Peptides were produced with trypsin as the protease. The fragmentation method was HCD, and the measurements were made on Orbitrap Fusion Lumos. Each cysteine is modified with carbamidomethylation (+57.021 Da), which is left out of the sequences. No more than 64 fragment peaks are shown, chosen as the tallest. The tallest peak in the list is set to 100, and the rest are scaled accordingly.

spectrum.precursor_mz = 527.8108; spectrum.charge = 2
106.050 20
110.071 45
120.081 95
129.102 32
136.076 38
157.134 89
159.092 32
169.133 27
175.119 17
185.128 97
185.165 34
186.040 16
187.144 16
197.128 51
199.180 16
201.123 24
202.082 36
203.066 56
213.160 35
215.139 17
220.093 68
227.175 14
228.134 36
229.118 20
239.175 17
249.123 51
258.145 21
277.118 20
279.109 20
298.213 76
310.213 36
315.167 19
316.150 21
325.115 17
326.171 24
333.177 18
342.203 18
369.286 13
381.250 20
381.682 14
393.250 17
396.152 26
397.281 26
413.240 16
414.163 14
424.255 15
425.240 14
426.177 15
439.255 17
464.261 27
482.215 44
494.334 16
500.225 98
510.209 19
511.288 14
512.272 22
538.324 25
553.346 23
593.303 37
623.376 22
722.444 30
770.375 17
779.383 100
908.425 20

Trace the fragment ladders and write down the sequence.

Precursor m/z 527.8108, charge 2+, neutral mass 1053.607 Da.

Series: y; read from: C-terminus; start: water plus a proton (19.018):
y1 106.050: +87.032 = S
y2 220.093: +114.043 = N
y3 333.177: +113.084 = L/I
End of the y ladder to MH+: 721.44 = residues not identified by this step

Stepping through the b ions from the N-terminus, beginning from a proton (1.007):
b2 185.128: +184.121 = tentatively A + L/I, order unknown
b3 298.213: +113.085 = L/I
b4 397.281: +99.068 = V
b6 623.376: +226.095 = tentatively E + P, order unknown
b7 722.444: +99.068 = V
Between the last b ion and the whole peptide (MH+ - H2O): 314.16 = tentatively K + W, order unknown

So far the sequence reads <gap 184.121>LV<gap 226.095>VLNS, with masses in place of the unread parts. L stands for leucine or isoleucine, which have the same mass.

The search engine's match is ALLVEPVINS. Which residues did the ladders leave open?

- AL: calculated 184.121, observed 184.121
- EP: calculated 226.095, observed 226.095
Total: 1053.607 Da calculated, 1053.607 Da from the precursor.

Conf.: 0.99
Assignments: b2 185.128, a2 157.134, b3 298.213, y2 220.093, y2-NH3 203.066, internal PVI 310.213, y2-H2O 202.082, b7 722.444, b4 397.281, internal VEP 326.171, y5-NH3 512.272, b6 623.376, y3-NH3 316.150, y1 106.050, y3-H2O 315.167, internal LVE 342.203, y3 333.177, internal LVEP 439.255, internal PVIN 424.255, y5-H2O 511.288, internal VEPV 425.240, a4 369.286